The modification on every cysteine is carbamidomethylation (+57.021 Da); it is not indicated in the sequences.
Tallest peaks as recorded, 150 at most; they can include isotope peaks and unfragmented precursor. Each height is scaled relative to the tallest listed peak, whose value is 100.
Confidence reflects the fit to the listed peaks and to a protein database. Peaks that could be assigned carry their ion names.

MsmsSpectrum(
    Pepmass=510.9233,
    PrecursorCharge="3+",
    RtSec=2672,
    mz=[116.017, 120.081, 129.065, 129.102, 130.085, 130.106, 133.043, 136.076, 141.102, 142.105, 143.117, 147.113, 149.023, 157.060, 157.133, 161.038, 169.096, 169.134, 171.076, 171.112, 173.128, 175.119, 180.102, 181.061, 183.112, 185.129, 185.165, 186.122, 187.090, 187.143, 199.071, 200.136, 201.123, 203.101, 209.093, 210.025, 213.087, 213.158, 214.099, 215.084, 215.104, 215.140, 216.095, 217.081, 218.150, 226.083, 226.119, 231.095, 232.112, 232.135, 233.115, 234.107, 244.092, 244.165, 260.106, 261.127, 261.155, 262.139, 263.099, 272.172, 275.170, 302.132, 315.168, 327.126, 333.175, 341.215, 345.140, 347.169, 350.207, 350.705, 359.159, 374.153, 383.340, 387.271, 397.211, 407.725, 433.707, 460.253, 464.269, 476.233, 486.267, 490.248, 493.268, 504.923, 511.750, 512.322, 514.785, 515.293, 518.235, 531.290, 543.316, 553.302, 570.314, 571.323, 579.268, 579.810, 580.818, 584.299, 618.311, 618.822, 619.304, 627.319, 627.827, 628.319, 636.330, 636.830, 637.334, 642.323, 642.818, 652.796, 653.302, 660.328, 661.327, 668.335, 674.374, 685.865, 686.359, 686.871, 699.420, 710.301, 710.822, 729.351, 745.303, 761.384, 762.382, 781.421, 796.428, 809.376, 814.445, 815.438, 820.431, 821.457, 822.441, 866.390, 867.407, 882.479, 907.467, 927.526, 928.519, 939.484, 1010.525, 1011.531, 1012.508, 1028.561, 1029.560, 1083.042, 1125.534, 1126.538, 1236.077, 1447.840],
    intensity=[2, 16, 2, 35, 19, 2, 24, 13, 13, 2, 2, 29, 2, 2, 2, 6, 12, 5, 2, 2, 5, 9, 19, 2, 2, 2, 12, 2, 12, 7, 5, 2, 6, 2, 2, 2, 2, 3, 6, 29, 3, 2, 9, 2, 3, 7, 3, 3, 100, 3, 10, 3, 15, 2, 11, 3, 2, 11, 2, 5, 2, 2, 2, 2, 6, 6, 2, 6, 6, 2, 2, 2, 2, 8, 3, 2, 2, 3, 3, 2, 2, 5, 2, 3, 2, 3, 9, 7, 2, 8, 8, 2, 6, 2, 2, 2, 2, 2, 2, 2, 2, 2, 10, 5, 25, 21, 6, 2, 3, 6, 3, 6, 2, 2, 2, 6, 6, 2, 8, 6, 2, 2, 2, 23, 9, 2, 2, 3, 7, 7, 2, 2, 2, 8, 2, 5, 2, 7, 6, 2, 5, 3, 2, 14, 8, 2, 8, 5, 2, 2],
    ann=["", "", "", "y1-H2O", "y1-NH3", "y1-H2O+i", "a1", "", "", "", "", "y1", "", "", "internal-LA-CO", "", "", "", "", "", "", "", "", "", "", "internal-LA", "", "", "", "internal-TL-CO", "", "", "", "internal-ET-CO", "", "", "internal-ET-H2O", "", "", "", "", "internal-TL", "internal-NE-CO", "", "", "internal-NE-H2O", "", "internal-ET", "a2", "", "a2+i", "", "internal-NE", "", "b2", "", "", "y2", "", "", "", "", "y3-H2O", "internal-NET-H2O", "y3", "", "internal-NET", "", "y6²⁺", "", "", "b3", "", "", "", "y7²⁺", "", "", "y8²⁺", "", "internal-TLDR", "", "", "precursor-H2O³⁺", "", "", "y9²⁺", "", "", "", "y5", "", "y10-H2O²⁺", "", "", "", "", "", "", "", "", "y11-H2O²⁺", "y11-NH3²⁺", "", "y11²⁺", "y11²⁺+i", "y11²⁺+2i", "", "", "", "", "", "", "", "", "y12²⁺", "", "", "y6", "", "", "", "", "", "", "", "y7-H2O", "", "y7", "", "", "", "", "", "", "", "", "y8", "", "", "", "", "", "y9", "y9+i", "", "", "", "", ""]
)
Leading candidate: CVNETLDRPLADK, probability 99%
Molecular formula: C63H107N19O23S | Mass error: -1.8 ppm | Matched intensity: 49% | Bonds covered: 11 of 12 | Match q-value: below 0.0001 | From protein: rDNA transcriptional regulator POL5 (POL5, P39985) | Observed mass: 1529.748 Da | Residues the ladder does not order: P9-L10

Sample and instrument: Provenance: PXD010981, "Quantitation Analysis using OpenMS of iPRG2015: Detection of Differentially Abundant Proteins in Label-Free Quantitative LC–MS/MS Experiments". Material from Saccharomyces cerevisiae was analysed. Sample conditions: strain: S288c (ATCC 204508); material: tryptic digest of whole cells with spiked-in protein digests; spike-in mixture: sample 1. The digesting enzyme was trypsin. Instrument and fragmentation method: Q Exactive, HCD.